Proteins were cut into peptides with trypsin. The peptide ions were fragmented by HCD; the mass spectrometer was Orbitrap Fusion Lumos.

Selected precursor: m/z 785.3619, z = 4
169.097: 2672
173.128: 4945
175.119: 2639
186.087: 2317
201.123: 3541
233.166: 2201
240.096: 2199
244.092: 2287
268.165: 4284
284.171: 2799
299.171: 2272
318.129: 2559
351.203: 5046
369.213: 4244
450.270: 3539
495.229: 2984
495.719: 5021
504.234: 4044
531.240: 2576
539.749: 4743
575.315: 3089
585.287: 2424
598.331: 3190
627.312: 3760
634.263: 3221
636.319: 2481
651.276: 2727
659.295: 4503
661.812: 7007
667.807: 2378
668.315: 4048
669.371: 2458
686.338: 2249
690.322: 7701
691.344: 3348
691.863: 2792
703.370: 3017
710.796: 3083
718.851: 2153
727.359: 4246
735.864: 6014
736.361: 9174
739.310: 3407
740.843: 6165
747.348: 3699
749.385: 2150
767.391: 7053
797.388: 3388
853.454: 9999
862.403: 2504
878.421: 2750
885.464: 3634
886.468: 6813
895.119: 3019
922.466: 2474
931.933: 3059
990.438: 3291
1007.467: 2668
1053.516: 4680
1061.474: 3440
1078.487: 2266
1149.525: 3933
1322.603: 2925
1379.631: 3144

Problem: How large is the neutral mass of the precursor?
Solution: First m/z − 1.00728, then × 4: 3137.418 Da.

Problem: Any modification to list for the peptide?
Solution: Yes, this peptide carries phosphorylation on S21.

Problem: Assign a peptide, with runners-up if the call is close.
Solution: QQHEQLNEAAQGILTGPGDMS(+79.97)PSASQVHK (confidence 0.99)

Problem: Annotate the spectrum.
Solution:
int(QG): 186.087
b2-NH3: 240.096
int(NE): 244.092
y2: 284.171
int(QGI): 299.171
int(LTGP): 369.213
b8-H2O++: 495.229
b8-NH3++: 495.719
b8++: 504.234
b9-NH3++: 531.240
b9++: 539.749
y5: 598.331
b5-NH3: 634.263
b5: 651.276
b12-NH3++: 659.295
y13-H3PO4++: 661.812
b12++: 667.807
y6: 669.371
y14-H3PO4++: 690.322
y13++: 710.796
y14++: 739.310
y15-H3PO4++: 740.843
b6-NH3: 747.348
y16-H3PO4++: 797.388
y8: 853.454
b7: 878.421
y9-H3PO4: 922.466
b8-NH3: 990.438
b8: 1007.467
y10-H3PO4: 1053.516
b9-NH3: 1061.474
b9: 1078.487
b10: 1149.525
y13-H3PO4: 1322.603
y14-H3PO4: 1379.631

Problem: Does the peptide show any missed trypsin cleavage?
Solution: Zero.

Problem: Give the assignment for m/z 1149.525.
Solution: The ion observed at m/z 1149.525 is b10. It represents the first 10 residues (QQHEQLNEAA), charge 1+.

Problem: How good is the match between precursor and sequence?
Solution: Theory gives m/z 785.3632; the error is then -1.7 ppm.

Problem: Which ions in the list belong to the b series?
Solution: b5, b7, b8, b9, b10 and b12.